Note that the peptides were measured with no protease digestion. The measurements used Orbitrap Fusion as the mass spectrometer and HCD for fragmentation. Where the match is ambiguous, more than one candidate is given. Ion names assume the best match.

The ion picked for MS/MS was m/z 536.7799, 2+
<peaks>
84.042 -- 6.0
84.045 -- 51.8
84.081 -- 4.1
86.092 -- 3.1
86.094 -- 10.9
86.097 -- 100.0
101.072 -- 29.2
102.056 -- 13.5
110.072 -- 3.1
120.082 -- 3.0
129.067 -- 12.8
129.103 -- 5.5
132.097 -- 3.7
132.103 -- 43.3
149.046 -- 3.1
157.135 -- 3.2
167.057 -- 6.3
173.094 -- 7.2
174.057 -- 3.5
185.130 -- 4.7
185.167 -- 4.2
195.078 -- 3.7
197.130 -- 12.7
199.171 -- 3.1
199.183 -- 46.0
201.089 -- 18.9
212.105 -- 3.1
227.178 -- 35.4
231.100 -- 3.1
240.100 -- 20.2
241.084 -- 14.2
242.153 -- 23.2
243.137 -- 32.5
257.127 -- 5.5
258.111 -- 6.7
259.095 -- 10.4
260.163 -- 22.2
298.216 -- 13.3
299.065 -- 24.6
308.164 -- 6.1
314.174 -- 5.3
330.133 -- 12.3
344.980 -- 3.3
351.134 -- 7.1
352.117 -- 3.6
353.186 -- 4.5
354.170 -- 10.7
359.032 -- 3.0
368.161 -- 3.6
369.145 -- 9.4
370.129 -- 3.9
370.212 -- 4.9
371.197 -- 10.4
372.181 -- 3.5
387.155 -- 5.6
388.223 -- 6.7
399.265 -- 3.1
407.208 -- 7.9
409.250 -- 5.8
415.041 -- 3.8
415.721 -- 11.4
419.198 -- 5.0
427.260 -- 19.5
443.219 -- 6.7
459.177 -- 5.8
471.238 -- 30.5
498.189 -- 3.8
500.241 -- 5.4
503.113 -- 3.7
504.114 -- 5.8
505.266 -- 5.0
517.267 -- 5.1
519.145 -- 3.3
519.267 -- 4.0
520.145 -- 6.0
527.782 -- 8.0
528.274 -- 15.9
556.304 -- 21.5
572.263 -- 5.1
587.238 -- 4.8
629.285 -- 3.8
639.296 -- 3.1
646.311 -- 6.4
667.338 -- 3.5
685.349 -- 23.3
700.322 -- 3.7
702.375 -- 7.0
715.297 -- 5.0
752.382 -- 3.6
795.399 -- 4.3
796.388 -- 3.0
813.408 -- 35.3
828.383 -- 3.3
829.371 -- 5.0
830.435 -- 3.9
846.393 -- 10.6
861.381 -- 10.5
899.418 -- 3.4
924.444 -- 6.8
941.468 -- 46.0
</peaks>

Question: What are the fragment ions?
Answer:
132.103	y1 +L
260.163	y2 +Q
388.223	y3 +Q
517.267	y4 +E
646.311	y5 +E
846.393	y7 +AE
227.178	b2 +LL
298.216	b3 +A
427.260	b4 +E
556.304	b5 +E
685.349	b6 +E
813.408	b7 +Q
941.468	b8 +Q
242.153	y2-H2O
243.137	y2-NH3
370.212	y3-H2O
371.197	y3-NH3
500.241	y4-NH3
629.285	y5-NH3
828.383	y7-H2O
829.371	y7-NH3
409.250	b4-H2O
667.338	b6-H2O
795.399	b7-H2O
796.388	b7-NH3
924.444	b8-NH3
199.183	a2
399.265	a4
527.782	precursor-H2O^2
528.274	precursor-NH3^2
157.135	int(LA-CO)
173.094	int(AE-CO)
185.130	int(LA)
201.089	int(AE)
231.100	int(EE-CO)
240.100	int(EQ-H2O)
241.084	int(EE-H2O)
257.127	int(QQ)
258.111	int(EQ)
259.095	int(EE)
314.174	int(LAE)
330.133	int(AEE)
369.145	int(EEQ-H2O)
387.155	int(EEQ)
443.219	int(LAEE)
459.177	int(AEEE)
84.045	E-H2O immonium
86.097	L/I immonium
101.072	Q immonium
102.056	E immonium

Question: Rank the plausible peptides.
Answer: LLAEEEQQL (very strong)

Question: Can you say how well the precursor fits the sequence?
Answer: That is an error of +0.4 ppm, since the calculated m/z is 536.7797.

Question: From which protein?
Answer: E3 ubiquitin-protein ligase TRIM11 (TRIM11, Q96F44), residues 188 to 196.

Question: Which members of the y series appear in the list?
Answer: y1, y2, y3, y4, y5 and y7.